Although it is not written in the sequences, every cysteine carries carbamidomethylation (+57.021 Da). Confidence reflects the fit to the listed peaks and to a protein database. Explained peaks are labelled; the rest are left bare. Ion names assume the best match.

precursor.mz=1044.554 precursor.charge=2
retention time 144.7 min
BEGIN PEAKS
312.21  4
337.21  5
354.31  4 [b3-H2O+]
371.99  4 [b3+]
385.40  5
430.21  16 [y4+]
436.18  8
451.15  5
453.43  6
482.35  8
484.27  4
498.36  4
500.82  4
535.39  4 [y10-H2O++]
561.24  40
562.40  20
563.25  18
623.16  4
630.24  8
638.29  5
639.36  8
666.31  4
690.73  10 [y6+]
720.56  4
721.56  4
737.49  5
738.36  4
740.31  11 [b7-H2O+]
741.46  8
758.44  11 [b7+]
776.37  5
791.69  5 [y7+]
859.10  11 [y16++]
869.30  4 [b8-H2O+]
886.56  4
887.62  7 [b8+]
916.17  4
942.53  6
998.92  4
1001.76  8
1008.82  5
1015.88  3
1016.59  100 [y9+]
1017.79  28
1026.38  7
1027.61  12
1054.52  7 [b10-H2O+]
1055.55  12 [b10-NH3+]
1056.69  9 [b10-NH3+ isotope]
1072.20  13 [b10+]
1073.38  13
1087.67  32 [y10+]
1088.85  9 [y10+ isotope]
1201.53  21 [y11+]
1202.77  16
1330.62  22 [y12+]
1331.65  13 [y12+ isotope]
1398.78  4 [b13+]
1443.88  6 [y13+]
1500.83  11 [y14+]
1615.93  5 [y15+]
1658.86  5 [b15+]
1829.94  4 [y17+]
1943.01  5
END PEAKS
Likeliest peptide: EEITDGLENAPQTFIGLLK
Match probability: 0.99
Elemental formula: C93H150N22O32; Calculated monoisotopic mass: 2087.0787 Da; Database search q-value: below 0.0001; From protein: NADPH-dependent curcumin reductase (curA, P76113); Position in protein: 312-330; Taxon: Escherichia coli; Measured neutral mass: 2087.093 Da; Residues the ladder does not order: P11-Q12, F14-I15, G16-K19

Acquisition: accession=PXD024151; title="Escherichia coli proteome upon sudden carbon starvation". The specimen is from Escherichia coli. Sample details: material: cells. Protein cleavage by trypsin. Fragmentation by CID; spectra measured on LTQ Orbitrap Elite. The fragment scans are low resolution (about ±0.5 m/z).